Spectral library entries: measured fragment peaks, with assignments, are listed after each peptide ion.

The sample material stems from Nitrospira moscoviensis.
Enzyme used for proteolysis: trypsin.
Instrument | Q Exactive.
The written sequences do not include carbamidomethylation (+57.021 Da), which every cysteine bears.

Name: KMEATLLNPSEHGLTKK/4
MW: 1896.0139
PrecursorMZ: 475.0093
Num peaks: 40
147.113 315 y1
149.044 240
157.132 188
167.054 431
175.118 91
183.111 95
185.128 145
205.095 90
221.083 171
225.042 440
239.093 999
295.102 427
299.060 533
313.111 112
345.514 89
369.119 497
389.185 110 b3
416.293 104
429.766 121
450.252 94 y8^2
460.220 120 b4
470.345 89
489.772 136 y9-H2O^2
498.775 636 y9^2
543.258 272 b5-H2O
546.354 129 y5
547.286 135 y10-NH3^2
555.793 95 y10^2
561.274 264 b5
564.254 145
656.340 216 b6-H2O
672.354 128
674.352 452 b6
675.346 139
683.417 138 y6
704.349 90
836.241 81
850.437 110
899.479 129 y8
1840.735 84
Certainty: 99%

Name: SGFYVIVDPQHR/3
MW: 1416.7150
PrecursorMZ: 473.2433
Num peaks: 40
99.044 123
110.071 63 immonium H
115.021 49
117.065 48 a2
120.080 999 immonium F
129.102 159
136.075 386 immonium Y
143.117 44
145.060 47 b2
147.112 89
153.584 43
157.133 49
158.091 47 y1-NH3
160.042 146
169.097 48
175.118 229 y1
176.020 43
178.052 197
181.096 48
183.113 50
185.164 224 internal VI-CO
187.143 45
200.139 94
201.122 46
210.025 55
213.159 105 internal VI
226.118 46 internal PQ
235.142 202 internal YV-CO
246.155 52
262.055 242
263.138 130 internal YV
269.146 88 y4^2
283.141 68 internal FY-CO
292.127 54 b3
311.136 45 internal FY
455.074 41
537.286 650 y4
652.307 79 y5
751.376 116 y6
864.453 78 y7
Certainty: 99%

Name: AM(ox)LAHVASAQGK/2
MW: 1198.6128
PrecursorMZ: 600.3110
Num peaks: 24
84.081 233 immonium K-NH3
96.939 266
98.862 222
101.072 240 immonium Q
110.071 629 immonium H
113.016 261
117.591 288
129.102 840 y1-H2O
138.055 644
154.836 217
155.080 316 b2-CH4SO
204.134 999 y2
209.047 296
219.079 957 b2
277.027 238
301.042 286
399.215 496 y8^2
403.221 260
561.296 856 y6
568.312 414 p-CH4SO^2
660.363 398 y7
797.412 346
868.448 326 b9
931.165 242
Certainty: 99%